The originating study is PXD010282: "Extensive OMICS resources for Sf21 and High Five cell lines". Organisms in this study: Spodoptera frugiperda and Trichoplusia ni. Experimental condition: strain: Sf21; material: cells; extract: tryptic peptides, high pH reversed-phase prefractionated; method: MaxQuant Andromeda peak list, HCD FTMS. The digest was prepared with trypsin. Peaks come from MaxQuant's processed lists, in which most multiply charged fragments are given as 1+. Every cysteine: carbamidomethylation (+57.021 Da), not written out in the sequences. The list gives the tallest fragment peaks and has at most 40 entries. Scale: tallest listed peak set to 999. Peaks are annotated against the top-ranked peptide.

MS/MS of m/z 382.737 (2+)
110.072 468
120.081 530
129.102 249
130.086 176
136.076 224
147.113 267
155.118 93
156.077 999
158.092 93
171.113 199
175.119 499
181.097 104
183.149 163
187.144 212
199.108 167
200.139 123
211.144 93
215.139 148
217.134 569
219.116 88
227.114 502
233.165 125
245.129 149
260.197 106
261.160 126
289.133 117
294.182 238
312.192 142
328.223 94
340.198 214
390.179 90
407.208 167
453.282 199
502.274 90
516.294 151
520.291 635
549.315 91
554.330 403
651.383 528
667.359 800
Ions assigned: 156.08 -> y1 +H, 227.11 -> y2 +A, 340.20 -> y3 +L, 453.28 -> y4 +L, 554.33 -> y5 +T, 651.38 -> y6 +P, 211.14 -> b2 +LP, 312.19 -> b3 +T, 294.18 -> b3-H2O, 183.15 -> a2, 328.22 -> internal TLL, 110.07 -> imm H
Best hit: LPTLLAH
Certainty: 99%
Competing matches: n/a
Modifications: none | Chemical formula: C36H61N9O9 | Theoretical neutral mass: 763.4592 Da | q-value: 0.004 | Precursor neutral mass: 763.459 Da | Order not shown by the fragments: none